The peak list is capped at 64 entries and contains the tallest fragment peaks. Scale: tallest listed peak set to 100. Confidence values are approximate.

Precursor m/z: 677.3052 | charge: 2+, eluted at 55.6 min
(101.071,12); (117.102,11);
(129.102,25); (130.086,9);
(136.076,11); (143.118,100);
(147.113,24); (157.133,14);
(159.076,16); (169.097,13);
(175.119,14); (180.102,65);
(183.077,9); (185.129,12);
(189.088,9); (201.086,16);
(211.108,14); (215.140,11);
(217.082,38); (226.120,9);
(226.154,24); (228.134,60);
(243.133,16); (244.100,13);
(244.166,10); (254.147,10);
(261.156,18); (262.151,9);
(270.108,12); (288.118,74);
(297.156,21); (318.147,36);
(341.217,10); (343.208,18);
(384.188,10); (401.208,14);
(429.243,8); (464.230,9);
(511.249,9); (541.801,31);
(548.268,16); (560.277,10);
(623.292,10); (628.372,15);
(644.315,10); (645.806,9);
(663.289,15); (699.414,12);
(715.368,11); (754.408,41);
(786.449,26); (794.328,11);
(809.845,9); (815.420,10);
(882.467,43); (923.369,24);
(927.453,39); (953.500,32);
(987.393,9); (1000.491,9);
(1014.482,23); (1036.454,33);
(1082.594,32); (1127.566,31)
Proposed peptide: [Carbamidomethyl]-LM[Oxidation]IEMDGTENK [0.90]
Elemental formula: C54H92N14O22S2 | Calculated mass: 1352.5952 Da | Precursor error: +0.5 ppm | Backbone bonds with an ion: 7 of 10 | Precursor neutral mass: 1352.596 Da | Order taken from the database: L1-M2, G7-E9
Marked peaks:
* 143.118 = a1
* 288.118 = internal-GTE
* 318.147 = b2
* 1036.454 = y9
* 129.102 = y1-H2O
* 923.369 = y8
* 147.113 = y1
* 261.156 = y2
* 548.268 = y5
* 663.289 = y6
* 270.108 = internal-GTE-H2O
* 794.328 = y7
* 254.147 = b2-CH4SO
* 560.277 = b4
* 130.086 = y1-NH3

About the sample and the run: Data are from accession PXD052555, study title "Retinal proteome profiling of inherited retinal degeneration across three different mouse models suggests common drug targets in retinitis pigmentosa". In terms of species, the sample is from Mus musculus. Sample conditions: material: retina; genotype: wild type; health: healthy; time: postnatal day 38; setting: dark rearing to postnatal day 28, then cyclic light rearing for 9 days; sex: female. The proteins were cleaved with trypsin. How were the spectra acquired? On Q Exactive, using HCD.